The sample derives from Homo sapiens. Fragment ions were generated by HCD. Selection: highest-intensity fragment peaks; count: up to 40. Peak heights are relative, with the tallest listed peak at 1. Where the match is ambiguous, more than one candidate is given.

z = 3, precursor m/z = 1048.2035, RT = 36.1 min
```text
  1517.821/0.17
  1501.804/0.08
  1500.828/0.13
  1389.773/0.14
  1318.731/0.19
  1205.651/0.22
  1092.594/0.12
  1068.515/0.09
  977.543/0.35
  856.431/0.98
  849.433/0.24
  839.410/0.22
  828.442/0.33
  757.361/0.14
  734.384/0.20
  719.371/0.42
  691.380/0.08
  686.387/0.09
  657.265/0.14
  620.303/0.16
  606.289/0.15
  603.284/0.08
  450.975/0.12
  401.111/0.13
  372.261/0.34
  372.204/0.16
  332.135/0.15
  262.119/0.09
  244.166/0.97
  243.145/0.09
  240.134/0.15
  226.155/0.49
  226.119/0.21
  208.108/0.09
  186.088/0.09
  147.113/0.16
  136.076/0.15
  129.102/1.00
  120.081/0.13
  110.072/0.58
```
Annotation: immonium H 110.072, immonium F 120.081, y1-H2O 129.102, immonium Y 136.076, y1 147.113, internal NA 186.088, b2-NH3 226.119, y2-H2O 226.155, b2 243.145, y2 244.166, internal NF 262.119, b3-H2O 372.204, y3 372.261, b5-NH3 603.284, b5 620.303, internal PDYGSH 657.265, y6 686.387, a6 691.380, b6 719.371, b7-NH3 839.410, b7 856.431, y8 977.543, b9 1068.515, y10 1205.651, y11 1318.731, y12 1389.773, y13 1517.821
Top hit: KNFTEVHPDYGSHIQALLDKYNAEKPK
Reliability: firm, 99%
Other possibilities: -
Molecular formula: C142H216N38O43
Source protein: Catalase (CAT, P04040)
Observed mass: 3141.589 Da
Order taken from the database: K1-N2, F3-E5, P8-D9, Y10-I14, L18-D19, K20-Y21, N22-E24